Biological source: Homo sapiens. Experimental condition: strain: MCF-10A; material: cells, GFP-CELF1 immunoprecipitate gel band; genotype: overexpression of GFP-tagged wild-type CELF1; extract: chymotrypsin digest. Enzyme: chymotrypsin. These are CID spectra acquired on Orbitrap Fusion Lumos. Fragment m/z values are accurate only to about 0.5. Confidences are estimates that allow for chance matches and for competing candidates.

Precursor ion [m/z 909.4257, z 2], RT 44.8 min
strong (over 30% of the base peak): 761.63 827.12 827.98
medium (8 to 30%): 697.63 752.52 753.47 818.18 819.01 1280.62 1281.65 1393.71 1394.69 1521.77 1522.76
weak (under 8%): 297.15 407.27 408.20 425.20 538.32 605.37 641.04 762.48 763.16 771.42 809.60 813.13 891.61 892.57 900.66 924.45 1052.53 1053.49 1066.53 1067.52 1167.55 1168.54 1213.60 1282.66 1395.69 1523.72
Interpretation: HLPQEFGDQDLLQMF
Conf.: 0.50
Alternatives: HLPQEFGDQDILQMF (prob. 0.50)
Identified fragments under the best match:
297.15 y2
407.27 y3-H2O
425.20 y3
538.32 y4
605.37 b5
697.63 b12^2
752.52 b6
761.63 b13^2
809.60 b7
827.12 b14^2
900.66 p-H2O^2
924.45 b8
1052.53 b9
1053.49 b9+i
1066.53 y9
1067.52 y9+i
1167.55 b10
1168.54 b10+i
1213.60 y10
1280.62 b11
1281.65 b11+i
1393.71 b12
1394.69 b12+i
1521.77 b13
1522.76 b13+i